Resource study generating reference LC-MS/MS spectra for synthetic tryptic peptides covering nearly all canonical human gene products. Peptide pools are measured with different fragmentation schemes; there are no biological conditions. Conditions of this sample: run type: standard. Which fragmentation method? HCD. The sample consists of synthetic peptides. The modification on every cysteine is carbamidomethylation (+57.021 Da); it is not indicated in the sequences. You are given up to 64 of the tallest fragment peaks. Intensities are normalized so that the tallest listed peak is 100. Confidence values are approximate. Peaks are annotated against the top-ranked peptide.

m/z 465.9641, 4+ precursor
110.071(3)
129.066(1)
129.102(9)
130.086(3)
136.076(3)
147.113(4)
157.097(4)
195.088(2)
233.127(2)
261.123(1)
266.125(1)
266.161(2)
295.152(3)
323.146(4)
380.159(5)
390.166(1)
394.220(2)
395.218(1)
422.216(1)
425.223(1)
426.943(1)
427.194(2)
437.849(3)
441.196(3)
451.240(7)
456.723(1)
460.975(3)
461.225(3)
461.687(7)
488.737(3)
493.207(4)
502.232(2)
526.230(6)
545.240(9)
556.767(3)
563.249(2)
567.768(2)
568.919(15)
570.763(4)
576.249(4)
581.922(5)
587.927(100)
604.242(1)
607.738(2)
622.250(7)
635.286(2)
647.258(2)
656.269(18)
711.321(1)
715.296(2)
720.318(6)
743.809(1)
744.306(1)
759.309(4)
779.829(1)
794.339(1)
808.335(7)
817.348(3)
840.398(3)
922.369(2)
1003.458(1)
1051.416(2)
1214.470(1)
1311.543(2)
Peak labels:
- 147.113: y(1) +K
- 493.207: y(4) +CGE
- 622.250: y(5) +E
- 759.309: y(6) +H
- 380.159: y(6)²⁺
- 922.369: y(7) +Y
- 461.687: y(7)²⁺
- 1051.416: y(8) +E
- 1214.470: y(9) +Y
- 607.738: y(9)²⁺
- 1311.543: y(10) +P
- 656.269: y(10)²⁺
- 437.849: y(10)³⁺
- 720.318: y(11)²⁺ +K
- 526.230: y(12)³⁺ +H
- 817.348: y(13)²⁺ +G
- 545.240: y(13)³⁺
- 568.919: y(14)³⁺ +A
- 426.943: y(14)⁴⁺
- 587.927: y(15)³⁺ +G
- 441.196: y(15)⁴⁺
- 157.097: b(2) +VG
- 422.216: b(5) +AGH
- 130.086: y(1)-NH3
- 604.242: y(5)-H2O
- 647.258: y(10)-H2O²⁺
- 129.102: a(2)
- 394.220: a(5)
- 129.066: internal GA
- 195.088: internal GH
- 233.127: internal PY-CO
- 261.123: internal PY
- 266.125: internal AGH
- 266.161: internal HK
- 323.146: internal GAGH
- 390.166: internal PYE
- 110.071: Imm-H
- 136.076: Imm-Y
- 427.194: y(14)⁴⁺ M+1
Rank 1: VGAGHKPYEYHECGEK
Match confidence: 99%
Elemental formula: C81H117N23O26S | Calculated mass: 1859.8261 Da | Intensity explained: 79% | Neutral mass: 1859.827 Da